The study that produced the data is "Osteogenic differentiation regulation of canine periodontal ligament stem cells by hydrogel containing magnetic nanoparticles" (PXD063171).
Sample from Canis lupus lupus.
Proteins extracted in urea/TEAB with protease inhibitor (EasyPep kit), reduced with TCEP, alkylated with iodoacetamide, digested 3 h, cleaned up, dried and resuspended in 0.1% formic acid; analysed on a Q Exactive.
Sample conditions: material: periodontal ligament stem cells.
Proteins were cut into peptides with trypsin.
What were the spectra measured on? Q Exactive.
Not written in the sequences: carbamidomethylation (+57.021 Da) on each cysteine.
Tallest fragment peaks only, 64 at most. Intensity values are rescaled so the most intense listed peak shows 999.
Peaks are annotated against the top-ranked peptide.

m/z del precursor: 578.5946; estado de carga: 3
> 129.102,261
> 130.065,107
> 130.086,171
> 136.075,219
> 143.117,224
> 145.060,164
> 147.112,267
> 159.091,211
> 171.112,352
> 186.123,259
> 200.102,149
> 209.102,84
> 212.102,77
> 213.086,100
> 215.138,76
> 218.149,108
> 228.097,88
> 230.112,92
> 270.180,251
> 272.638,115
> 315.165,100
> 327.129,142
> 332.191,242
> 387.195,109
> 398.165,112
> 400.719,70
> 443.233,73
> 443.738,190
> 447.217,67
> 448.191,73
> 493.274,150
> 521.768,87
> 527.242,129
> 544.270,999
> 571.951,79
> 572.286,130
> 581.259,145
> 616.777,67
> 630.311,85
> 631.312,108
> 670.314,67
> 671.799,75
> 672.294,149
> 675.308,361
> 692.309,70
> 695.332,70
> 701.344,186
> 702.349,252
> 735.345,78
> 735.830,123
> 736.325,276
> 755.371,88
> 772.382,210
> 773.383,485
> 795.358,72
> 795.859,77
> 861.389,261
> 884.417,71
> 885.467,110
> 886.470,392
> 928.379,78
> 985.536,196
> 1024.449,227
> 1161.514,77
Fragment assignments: 147.112 is y1, 218.149 is y2, 332.191 is y3, 447.217 is y4, 544.270 is y5, 272.638 is y5^2+, 675.308 is y6, 861.389 is y7, 1024.449 is y8, 1161.514 is y9, 581.259 is y9^2+, 616.777 is y10^2+, 795.358 is y13^2+, 145.060 is b2, 129.102 is y1-18, 130.086 is y1-17, 315.165 is y3-17, 527.242 is y5-17, 671.799 is y11-18^2+, 672.294 is y11-17^2+, 735.830 is y12-18^2+, 736.325 is y12-17^2+, 228.097 is b3-18, 692.309 is b7-18, 200.102 is internal QA, 209.102 is internal AH, 212.102 is internal TQ-18, 213.086 is internal PD, 230.112 is internal TQ, 327.129 is internal PDN, 398.165 is internal PDNA, 136.075 is imm(Y), 159.091 is imm(W), 795.859 is y13^2+ isotope
Putative peptide: SGTQQAHYWMPDNAK (99%)
Modified residues: none
Chemical formula: C75H108N22O24S
Calculated monoisotopic mass: 1732.7628 Da
Error: -0.5 ppm
Matched intensity: 56%
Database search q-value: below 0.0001
Source protein: Aminopeptidase N (ANPEP, P79143)
Neutral mass: 1732.762 Da
Order not fixed by the main ion series: S1-G2, T3-Q5